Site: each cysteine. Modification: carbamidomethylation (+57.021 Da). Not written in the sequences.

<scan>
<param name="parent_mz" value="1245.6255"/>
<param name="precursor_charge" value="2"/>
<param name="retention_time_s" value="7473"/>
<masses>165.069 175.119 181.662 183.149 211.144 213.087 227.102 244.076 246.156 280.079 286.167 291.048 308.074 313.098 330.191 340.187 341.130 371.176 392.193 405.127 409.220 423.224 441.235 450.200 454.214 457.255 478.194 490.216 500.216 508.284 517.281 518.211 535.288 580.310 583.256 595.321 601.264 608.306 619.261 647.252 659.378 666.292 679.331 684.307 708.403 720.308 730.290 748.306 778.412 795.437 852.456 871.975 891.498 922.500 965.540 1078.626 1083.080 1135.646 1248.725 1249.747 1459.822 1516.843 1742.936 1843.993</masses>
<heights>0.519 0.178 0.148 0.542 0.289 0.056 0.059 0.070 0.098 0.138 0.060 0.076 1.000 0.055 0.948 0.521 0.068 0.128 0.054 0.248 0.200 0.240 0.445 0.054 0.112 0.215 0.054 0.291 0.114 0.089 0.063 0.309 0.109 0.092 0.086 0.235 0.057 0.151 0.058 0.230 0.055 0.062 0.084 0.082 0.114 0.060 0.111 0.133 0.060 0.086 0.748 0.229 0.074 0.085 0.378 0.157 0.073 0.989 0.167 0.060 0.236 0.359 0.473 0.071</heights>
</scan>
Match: M[Oxidation]CPIETPEGPNIGLIGSLSVYAR (prob. 50%); alternatively M[Oxidation]CPIETPEGPNIGLLGSLSVYAR (prob. 50%)
Neutral mass: 2489.236 Da
Peak assignments for the first candidate:
y1	175.119
int. PI-28	183.149
int. PI	211.144
int. PE	227.102
b2-64	244.076
y2	246.156
a2	280.079
b2	308.074
int. PIE	340.187
b3-64	341.130
int. CPI	371.176
y3-17	392.193
b3	405.127
y3	409.220
int. PIET	441.235
b4-64	454.214
a4	490.216
int. CPIE	500.216
y4	508.284
b4	518.211
b5-64	583.256
y5	595.321
int. PEGPNI	608.306
a5	619.261
b5	647.252
b6-64	684.307
y6	708.403
a6	720.308
b6-18	730.290
b6	748.306
y7-17	778.412
y7	795.437
y8	852.456
y17^2	871.975
y18^2	922.500
y9	965.540
y10	1078.626
y21-18^2	1083.080
y11	1135.646
y12	1248.725
y14	1459.822
y15	1516.843
y17	1742.936
y18	1843.993

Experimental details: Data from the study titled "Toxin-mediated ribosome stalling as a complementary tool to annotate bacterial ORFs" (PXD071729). organism=Mycobacterium tuberculosis H37Rv. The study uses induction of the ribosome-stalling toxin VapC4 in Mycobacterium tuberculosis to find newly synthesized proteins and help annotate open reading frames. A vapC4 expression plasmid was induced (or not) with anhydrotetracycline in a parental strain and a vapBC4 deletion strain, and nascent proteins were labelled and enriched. The protease used was trypsin. Instrument = Orbitrap Eclipse.